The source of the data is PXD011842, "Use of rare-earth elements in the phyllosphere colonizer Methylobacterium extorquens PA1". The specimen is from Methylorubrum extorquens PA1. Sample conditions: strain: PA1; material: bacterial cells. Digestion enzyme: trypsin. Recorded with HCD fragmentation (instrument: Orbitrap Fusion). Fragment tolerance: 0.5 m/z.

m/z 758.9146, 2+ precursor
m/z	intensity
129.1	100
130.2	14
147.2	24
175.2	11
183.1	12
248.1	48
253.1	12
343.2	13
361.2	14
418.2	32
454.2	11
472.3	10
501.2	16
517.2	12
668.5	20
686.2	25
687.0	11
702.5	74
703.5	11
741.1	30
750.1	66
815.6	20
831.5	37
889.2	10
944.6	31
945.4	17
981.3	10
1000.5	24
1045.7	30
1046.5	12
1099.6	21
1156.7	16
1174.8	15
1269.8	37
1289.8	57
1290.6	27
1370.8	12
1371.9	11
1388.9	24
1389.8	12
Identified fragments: [(147.2, "y1 +K"), (248.1, "y2 +T"), (361.2, "y3 +L"), (418.2, "y4 +G"), (702.5, "y8"), (831.5, "y9 +E"), (944.6, "y10 +L"), (1045.7, "y11 +T"), (1174.8, "y12 +E"), (1289.8, "y13 +D"), (1388.9, "y14 +V"), (343.2, "b3 +KVD"), (472.3, "b4 +E"), (815.6, "b7 +TLE"), (1000.5, "b10 +GGA"), (1099.6, "b11 +V"), (1156.7, "b12 +G"), (1269.8, "b13 +L"), (1370.8, "b14 +T"), (129.1, "y1-H2O"), (454.2, "b4-H2O"), (668.5, "b6-H2O"), (750.1, "p-H2O++"), (703.5, "y8 iso1"), (1290.6, "y13 iso1"), (1371.9, "b14 iso1"), (1389.8, "y14 iso1")]
Candidate peptides:
* KVDETLEGGAVGLTK 99%
PTMs: none | Chemical formula: C65H113N17O24 | Calculated monoisotopic mass: 1515.8144 Da | Precursor mass error: +0.1 ppm | Backbone bonds with an ion: 12 of 14 | Organism: Methylorubrum extorquens | Precursor neutral mass: 1515.815 Da